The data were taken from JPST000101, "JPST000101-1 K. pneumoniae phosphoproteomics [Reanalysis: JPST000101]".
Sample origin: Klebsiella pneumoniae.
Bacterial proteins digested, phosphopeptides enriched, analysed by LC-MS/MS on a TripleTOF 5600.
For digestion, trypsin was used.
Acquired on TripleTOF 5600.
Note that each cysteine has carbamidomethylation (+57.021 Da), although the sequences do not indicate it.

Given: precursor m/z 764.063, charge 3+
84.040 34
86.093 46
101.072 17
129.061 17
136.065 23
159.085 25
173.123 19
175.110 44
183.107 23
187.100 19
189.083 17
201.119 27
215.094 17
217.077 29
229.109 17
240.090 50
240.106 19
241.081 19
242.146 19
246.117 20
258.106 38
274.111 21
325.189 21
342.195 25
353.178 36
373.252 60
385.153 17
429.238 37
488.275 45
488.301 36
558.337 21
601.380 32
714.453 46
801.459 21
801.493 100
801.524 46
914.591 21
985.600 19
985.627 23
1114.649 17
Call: EQLQSWDTTSEALSLLDVVR
Certainty: 90%
Chemical formula: C99H160N26O36 | Calculated monoisotopic mass: 2289.1489 Da | Intensity explained: 34% | Cleavages seen: 7 of 19 | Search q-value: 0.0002 | Taxon: Klebsiella pneumoniae | Residues the ladder does not order: E1-Q2, L3-S10, A12-L13, V18-R20
Peak assignments: [(101.072, "imm. Q"), (241.081, "b2-NH3"), (258.106, "b2"), (353.178, "b3-H2O"), (373.252, "y3"), (488.275, "y4"), (714.453, "y6"), (801.493, "y7"), (985.600, "y9"), (1114.649, "y10")]